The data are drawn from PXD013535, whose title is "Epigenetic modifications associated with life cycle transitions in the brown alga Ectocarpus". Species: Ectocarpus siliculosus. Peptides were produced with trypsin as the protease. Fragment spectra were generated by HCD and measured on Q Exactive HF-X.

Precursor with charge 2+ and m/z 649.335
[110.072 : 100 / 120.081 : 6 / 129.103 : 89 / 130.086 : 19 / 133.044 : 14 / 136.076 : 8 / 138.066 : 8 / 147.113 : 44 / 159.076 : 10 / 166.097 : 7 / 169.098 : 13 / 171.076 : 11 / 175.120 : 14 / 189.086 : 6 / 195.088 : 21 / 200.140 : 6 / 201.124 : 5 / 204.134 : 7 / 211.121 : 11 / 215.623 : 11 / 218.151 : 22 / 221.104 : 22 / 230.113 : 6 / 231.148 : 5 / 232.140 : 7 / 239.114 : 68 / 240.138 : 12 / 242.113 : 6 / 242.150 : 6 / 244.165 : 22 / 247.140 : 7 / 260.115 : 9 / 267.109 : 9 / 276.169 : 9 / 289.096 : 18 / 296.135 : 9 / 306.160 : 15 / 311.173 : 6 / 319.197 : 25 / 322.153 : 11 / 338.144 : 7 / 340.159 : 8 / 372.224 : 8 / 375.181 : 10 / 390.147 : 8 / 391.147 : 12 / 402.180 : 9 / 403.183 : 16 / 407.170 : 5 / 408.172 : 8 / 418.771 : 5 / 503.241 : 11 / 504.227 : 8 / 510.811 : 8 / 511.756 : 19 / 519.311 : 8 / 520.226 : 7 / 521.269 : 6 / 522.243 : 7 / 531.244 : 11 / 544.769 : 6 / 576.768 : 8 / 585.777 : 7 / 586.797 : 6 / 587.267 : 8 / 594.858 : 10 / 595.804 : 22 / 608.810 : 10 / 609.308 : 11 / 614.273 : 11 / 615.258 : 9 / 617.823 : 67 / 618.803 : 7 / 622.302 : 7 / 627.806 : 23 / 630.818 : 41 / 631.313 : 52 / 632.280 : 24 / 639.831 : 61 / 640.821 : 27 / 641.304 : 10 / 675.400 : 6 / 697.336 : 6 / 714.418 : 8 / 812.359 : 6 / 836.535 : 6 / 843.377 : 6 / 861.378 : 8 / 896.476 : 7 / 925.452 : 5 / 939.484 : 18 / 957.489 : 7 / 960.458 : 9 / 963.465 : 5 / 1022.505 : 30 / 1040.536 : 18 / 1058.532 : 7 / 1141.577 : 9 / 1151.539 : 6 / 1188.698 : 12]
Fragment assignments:
147.113	y1 +K
218.151	y2 +A
697.336	y7
812.359	y8 +D
925.452	y9 +L
1022.505	y10 +P
511.756	y10++
276.169	b2 +KF
1151.539	b11
129.103	y1-H2O
130.086	y1-NH3
200.140	y2-H2O
201.124	y2-NH3
503.241	y10-NH3++
576.768	y11-NH3++
640.821	parent-NH3++
110.072	Imm-H
120.081	Imm-F
Proposed sequence: KFPLDGNNGHAK (0.99)
PTMs: none
Taxon: Ectocarpus siliculosus
Neutral mass: 1296.655 Da
Order taken from the database: K1-F2, G6-H10